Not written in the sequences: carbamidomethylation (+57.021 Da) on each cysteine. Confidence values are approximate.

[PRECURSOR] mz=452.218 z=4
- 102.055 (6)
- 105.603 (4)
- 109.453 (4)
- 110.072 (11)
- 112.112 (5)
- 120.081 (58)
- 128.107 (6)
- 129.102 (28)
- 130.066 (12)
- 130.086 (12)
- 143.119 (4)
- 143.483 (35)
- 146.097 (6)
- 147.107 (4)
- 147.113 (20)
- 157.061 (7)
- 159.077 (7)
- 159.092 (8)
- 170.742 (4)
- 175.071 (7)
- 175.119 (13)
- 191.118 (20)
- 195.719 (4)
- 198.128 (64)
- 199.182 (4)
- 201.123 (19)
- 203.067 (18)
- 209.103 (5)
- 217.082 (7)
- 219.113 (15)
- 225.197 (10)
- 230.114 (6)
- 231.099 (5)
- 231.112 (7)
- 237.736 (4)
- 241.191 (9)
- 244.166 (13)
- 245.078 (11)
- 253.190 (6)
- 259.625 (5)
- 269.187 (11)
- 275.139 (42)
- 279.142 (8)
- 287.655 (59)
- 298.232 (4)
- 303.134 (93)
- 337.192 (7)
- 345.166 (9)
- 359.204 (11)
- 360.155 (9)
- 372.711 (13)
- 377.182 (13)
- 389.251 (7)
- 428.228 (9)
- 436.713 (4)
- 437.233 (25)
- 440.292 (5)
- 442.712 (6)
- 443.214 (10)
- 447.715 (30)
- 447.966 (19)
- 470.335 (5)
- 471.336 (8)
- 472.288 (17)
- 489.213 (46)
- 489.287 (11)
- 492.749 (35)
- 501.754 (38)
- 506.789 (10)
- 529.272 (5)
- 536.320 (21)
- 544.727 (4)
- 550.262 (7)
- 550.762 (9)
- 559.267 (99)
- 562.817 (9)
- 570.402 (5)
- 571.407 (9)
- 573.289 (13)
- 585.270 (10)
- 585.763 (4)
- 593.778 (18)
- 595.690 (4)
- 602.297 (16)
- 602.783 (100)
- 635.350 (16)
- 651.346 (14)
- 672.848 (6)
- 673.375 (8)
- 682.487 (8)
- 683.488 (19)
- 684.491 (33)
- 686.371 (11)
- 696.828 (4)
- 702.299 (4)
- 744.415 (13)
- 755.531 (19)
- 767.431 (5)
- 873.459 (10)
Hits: {"(+26.02)-FEWLSDEEAHFNKK": "85%"}
Theoretical neutral mass: 1804.8420 Da
Cleavages seen: 11 of 13
Protein: Mitotic chromosome and X-chromosome-associated protein mix-1 (mix-1, Q09591)
Residues: 953-966
Species: Caenorhabditis elegans
Assignments:
ion	m/z
y10 2+	602.783
y9 2+	559.267
b2	303.134
imm(F)	120.081
b3	489.213
a2	275.139
y8 2+	501.754
y8-H2O 2+	492.749
p-H2O 4+	447.715
y1-H2O	129.102
y7 2+	437.233
y4	536.320
y1	147.113
int(LS)	201.123
p-NH3 4+	447.966
y10-H2O 2+	593.778
int(SD)	203.067
b4	602.297
y6	744.415
y6 2+	372.711
y1-NH3	130.086
int(DE)	245.078
imm(H)	110.072
y7	873.459
y9-H2O 2+ isotope	550.762
y7-H2O 2+	428.228
imm(W)	159.092
y5	673.375
y3	389.251
y9-H2O 2+	550.262
y5 2+	337.192
int(SD-CO)	175.071
int(DE-CO)	217.082
imm(E)	102.055
a1	146.097
int(AH)	209.103

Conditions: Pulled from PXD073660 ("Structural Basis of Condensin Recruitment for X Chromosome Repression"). The biological material was derived from Caenorhabditis elegans. Conditions of this sample: treatment: BS3 cross-linking; dose: 0.5 mM BS3; extract: in-gel trypsin digest of cross-linked bands. The enzyme used for digestion was trypsin. The spectra were recorded on Orbitrap Ascend.